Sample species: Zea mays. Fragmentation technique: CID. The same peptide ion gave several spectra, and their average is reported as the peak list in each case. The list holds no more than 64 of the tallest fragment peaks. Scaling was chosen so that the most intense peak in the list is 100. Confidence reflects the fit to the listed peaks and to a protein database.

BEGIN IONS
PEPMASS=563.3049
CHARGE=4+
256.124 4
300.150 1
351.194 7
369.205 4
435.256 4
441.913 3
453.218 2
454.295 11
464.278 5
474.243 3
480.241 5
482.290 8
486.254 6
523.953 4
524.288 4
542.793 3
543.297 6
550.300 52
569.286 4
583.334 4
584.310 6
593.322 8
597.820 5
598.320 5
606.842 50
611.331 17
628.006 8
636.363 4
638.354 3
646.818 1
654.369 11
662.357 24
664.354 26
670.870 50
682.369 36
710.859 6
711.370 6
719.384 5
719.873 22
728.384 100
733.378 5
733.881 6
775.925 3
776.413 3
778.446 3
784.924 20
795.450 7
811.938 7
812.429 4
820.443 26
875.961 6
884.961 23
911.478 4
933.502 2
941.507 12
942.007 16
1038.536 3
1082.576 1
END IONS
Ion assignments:
435.256  y7++
550.300  y9++
606.842  y10++
670.870  y11++
728.384  y12++
784.924  y13++
820.443  y14++
884.961  y15++
941.507  y16++
628.006  y16+++
256.124  b3
369.205  b4
482.290  b5
611.331  b6
682.369  b7
795.450  b8
1038.536  b10
584.310  y5-H2O
1082.576  y9-NH3
597.820  y10-H2O++
598.320  y10-NH3++
662.357  y11-NH3++
719.384  y12-H2O++
719.873  y12-NH3++
775.925  y13-H2O++
776.413  y13-NH3++
811.938  y14-NH3++
875.961  y15-H2O++
351.194  b4-H2O
464.278  b5-H2O
593.322  b6-H2O
664.354  b7-H2O
812.429  y14-NH3++ M+1
942.007  y16++ M+1
Call: GPTLLEALDQITEPK(+42.01)RPSDK (prob. 60%); GPTLLEALDQITEPKRPSDK(+42.01) (prob. 40%)
Localization is not certain.